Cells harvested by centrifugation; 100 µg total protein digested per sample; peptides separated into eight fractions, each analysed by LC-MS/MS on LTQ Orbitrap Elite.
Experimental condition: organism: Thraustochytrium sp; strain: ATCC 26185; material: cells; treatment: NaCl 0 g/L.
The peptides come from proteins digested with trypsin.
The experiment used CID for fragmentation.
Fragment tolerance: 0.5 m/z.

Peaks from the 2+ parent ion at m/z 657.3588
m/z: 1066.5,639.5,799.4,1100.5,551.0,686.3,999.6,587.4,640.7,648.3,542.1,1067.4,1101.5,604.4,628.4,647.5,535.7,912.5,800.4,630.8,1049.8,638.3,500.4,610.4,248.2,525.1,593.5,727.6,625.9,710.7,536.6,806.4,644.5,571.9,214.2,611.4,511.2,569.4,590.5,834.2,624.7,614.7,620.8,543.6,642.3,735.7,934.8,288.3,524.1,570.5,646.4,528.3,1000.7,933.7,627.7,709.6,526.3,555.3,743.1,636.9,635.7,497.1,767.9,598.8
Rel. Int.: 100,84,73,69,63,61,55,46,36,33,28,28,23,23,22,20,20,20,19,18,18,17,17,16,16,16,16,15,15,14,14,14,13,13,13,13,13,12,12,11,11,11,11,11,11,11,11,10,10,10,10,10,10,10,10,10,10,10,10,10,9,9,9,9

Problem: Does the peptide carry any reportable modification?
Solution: Nope.

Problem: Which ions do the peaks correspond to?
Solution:
248.2: y2
587.4: y5
686.3: y6
799.4: y7
912.5: y8
999.6: y9
1100.5: y10
551.0: y10²⁺
214.2: b2
628.4: b6
727.6: b7
1066.5: b10
610.4: b6-H2O
500.4: y9²⁺ or y4
648.3: prec-H2O²⁺
800.4: y7 M+1
1000.7: y9 M+1
1067.4: b10 M+1
1101.5: y10 M+1

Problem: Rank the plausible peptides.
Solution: NVTSLIVSHDTK, 99%

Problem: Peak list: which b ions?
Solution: b2, b6, b7 and b10.

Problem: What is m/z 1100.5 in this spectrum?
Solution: At m/z 1100.5: y10, corresponding to the last 10 residues (TSLIVSHDTK), charge 1+.

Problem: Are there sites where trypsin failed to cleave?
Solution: No missed cleavages.